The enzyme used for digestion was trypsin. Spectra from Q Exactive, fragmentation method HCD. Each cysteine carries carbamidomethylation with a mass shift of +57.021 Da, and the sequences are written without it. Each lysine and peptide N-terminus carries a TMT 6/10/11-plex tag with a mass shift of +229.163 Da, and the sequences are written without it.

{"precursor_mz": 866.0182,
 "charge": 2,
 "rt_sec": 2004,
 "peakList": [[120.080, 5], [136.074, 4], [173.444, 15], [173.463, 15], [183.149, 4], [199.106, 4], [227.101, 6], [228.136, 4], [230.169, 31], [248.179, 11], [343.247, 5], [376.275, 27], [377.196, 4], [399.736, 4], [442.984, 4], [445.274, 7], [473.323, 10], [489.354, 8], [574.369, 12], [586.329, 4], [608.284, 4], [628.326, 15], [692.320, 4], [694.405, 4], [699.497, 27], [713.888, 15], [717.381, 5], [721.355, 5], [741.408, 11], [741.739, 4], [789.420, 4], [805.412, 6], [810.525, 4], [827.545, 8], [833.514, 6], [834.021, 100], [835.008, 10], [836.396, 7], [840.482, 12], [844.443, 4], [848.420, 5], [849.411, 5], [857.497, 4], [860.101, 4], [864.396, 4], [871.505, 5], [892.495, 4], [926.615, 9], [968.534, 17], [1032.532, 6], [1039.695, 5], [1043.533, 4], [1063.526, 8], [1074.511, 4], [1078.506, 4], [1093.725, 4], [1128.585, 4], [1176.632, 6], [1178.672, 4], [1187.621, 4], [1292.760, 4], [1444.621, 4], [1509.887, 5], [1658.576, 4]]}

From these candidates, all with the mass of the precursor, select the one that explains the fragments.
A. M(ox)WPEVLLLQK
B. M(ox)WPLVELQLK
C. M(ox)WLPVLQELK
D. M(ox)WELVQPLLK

Choose D, M(ox)WELVQPLLK. How many b and y ions does each candidate match? 1 for A, 2 for B, 2 for C and 9 for D.

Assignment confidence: confident
Assignments: {"376.275": "y1", "489.354": "y2", "699.497": "y4", "827.545": "y5", "926.615": "y6", "1039.695": "y7", "377.196": "b1", "692.320": "b3", "805.412": "b4", "1032.532": "b6", "810.525": "y5-NH3", "628.326": "b3-CH4SO", "741.408": "b4-CH4SO", "968.534": "b6-CH4SO", "1178.672": "b8-CH4SO", "857.497": "prec-NH3++", "230.169": "cleaved tag"}